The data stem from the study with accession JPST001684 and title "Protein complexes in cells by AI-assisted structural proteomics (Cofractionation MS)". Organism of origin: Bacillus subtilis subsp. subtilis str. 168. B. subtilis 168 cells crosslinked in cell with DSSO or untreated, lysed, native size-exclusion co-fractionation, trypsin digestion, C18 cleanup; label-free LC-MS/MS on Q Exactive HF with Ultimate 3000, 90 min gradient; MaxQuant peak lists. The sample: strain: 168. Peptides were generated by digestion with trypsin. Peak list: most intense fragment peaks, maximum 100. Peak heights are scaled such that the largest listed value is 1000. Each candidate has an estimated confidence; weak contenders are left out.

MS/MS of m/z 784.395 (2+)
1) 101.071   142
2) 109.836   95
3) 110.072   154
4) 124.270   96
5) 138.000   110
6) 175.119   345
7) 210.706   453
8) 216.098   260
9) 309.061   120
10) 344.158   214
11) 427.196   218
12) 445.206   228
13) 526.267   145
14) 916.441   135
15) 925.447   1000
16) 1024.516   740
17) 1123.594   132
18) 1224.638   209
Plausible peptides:
1) TNQTVVHEDNAAIR (0.90)
Modified residues: none
Molecular formula: C64H106N22O24
Theoretical neutral mass: 1566.7750 Da
Protein match: Large ribosomal subunit protein uL30 (rpmD, P19947)
Residues: 31-44
Species: Bacillus subtilis
Precursor neutral mass: 1566.775 Da
Marked peaks: y1 +R 175.119; y8 925.447; y9 +V 1024.516; y10 +V 1123.594; y11 +T 1224.638; b2 +TN 216.098; b3 +Q 344.158; b4 +T 445.206; b4-H2O 427.196; b5-H2O 526.267; imm(Q) 101.071; imm(H) 110.072